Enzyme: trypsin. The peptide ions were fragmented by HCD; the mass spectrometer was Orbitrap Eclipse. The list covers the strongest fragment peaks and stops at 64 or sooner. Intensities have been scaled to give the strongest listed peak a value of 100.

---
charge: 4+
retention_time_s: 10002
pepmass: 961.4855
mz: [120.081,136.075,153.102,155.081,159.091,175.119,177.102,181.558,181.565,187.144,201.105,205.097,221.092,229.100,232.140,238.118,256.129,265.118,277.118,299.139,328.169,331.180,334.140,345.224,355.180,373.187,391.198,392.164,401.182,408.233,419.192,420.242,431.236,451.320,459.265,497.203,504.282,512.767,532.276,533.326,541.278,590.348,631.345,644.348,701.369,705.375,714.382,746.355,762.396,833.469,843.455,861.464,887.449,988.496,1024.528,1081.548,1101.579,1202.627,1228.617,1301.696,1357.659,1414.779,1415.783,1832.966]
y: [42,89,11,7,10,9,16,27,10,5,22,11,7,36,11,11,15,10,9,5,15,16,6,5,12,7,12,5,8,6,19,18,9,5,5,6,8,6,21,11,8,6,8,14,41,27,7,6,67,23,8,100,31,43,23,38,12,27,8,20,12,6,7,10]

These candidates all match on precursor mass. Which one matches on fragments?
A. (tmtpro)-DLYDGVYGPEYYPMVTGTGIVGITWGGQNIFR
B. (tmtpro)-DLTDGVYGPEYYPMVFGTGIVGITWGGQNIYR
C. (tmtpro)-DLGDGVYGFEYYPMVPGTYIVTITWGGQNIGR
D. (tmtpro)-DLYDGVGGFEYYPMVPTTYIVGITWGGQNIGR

Option: C; peptide: (tmtpro)-DLGDGVYGFEYYPMVPGTYIVTITWGGQNIGR. Totals of matched b and y ions: 3 for A, 3 for B, 23 for C and 16 for D.

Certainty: confident, 99%
Explained peaks:
* 175.119 = y(1)
* 232.140 = y(2)
* 345.224 = y(3)
* 459.265 = y(4)
* 644.348 = y(6)
* 701.369 = y(7)
* 887.449 = y(8)
* 988.496 = y(9)
* 1101.579 = y(10)
* 1202.627 = y(11)
* 1301.696 = y(12)
* 1414.779 = y(13)
* 1832.966 = y(17)
* 420.242 = b(1)
* 533.326 = b(2)
* 590.348 = b(3)
* 705.375 = b(4)
* 762.396 = b(5)
* 861.464 = b(6)
* 1024.528 = b(7)
* 1081.548 = b(8)
* 1228.617 = b(9)
* 1357.659 = b(10)
* 843.455 = b(6)-H2O
* 833.469 = a(6)
* 155.081 = int. PG
* 177.102 = int. GF-CO
* 201.105 = int. PM-CO
* 205.097 = int. GF
* 221.092 = int. YG
* 229.100 = int. PM
* 238.118 = int. PGT-H2O
* 256.129 = int. PGT
* 265.118 = int. TY
* 277.118 = int. FE
* 328.169 = int. PMV
* 334.140 = int. GFE
* 392.164 = int. YPM
* 419.192 = int. PGTY
* 497.203 = int. YGFE
* 532.276 = int. PGTYI
* 631.345 = int. PGTYIV
* 120.081 = imm(F)
* 136.075 = imm(Y)
* 159.091 = imm(W)
* 1415.783 = y(13) isotope